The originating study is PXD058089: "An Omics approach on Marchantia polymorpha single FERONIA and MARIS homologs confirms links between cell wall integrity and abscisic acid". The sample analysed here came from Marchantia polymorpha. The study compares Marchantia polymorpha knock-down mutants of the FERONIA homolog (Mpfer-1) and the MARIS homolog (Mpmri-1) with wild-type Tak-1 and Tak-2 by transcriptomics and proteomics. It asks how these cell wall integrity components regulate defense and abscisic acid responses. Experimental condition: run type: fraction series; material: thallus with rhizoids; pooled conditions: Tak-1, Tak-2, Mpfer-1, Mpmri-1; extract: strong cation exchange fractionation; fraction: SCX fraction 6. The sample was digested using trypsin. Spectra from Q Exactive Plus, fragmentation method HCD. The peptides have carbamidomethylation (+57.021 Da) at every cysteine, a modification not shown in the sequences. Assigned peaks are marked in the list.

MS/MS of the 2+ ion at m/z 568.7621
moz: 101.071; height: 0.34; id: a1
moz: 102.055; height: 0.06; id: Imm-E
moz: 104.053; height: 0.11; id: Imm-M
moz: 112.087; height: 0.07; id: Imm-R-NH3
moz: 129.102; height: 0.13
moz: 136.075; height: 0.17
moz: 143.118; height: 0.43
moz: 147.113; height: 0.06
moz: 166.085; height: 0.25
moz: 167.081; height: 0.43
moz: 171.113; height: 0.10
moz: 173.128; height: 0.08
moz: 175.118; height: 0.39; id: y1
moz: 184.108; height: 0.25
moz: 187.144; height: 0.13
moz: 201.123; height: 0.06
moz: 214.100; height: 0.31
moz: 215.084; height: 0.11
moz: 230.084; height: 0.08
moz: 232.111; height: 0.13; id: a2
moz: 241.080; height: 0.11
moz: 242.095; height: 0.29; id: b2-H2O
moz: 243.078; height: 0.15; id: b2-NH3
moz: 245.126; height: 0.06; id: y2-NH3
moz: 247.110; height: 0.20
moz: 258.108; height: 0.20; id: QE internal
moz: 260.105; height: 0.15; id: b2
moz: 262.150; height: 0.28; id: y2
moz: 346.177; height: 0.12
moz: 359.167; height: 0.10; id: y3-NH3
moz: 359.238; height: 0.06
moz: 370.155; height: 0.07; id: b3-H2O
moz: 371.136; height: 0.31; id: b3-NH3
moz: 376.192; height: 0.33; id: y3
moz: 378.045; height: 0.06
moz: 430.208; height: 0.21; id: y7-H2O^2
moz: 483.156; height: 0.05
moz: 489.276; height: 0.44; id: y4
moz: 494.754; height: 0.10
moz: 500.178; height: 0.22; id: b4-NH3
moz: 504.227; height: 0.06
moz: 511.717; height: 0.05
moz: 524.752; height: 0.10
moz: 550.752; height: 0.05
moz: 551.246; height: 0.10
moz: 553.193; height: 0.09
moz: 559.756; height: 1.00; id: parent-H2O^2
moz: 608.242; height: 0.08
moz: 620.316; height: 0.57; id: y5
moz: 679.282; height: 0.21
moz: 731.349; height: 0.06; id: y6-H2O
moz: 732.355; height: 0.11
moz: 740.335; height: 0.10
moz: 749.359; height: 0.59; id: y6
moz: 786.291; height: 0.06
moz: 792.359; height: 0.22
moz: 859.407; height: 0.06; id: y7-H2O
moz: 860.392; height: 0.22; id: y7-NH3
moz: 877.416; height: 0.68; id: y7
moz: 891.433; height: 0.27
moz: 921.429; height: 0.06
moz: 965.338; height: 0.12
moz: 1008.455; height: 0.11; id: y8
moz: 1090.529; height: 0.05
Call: QMQEMLNSR, 99%
Chemical formula: C44H77N15O16S2; Calculated mass: 1135.5114 Da; Explained intensity: 59%; Backbone bonds with an ion: 8 of 8; Protein match: non-specific serine/threonine protein kinase (AXG93_723s1140, A0A176VD17); Protein positions: 379-387